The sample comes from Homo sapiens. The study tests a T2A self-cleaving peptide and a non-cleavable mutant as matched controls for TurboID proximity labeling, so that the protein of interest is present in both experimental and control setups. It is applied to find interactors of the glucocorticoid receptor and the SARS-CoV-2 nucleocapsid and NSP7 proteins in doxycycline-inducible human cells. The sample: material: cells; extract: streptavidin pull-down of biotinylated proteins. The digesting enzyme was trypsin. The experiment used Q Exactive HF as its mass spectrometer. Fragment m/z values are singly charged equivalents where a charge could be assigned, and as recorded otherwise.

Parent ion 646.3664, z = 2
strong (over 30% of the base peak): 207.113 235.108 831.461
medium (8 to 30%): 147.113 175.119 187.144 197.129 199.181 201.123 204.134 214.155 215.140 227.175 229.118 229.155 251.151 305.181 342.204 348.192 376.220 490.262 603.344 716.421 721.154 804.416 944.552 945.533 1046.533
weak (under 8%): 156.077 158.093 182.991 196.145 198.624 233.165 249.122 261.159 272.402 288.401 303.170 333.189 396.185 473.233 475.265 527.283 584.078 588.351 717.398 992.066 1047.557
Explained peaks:
y1 147.113
int LL-CO 199.181
int LD-CO 201.123
y2 204.134
a2 207.113
int LL 227.175
int LD 229.118
int FL-CO 233.165
b2 235.108
int FL 261.159
y3 305.181
int LLD 342.204
b3 348.192
y4 376.220
y5-NH3 473.233
y5 490.262
y6 603.344
y7 716.421
y8 831.461
y9 944.552
Sequence: SFLLDLLNATGK
Certainty: secure, 99%
Other possibilities: -
Formula: C59H98N14O18 | Monoisotopic mass: 1290.7184 Da | Error: -0.1 ppm | Intensity explained: 63% | Cleavages seen: 10 of 11 | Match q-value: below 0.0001 | Taxon: Homo sapiens | Precursor neutral mass: 1290.718 Da | Residues the ladder does not order: S1-F2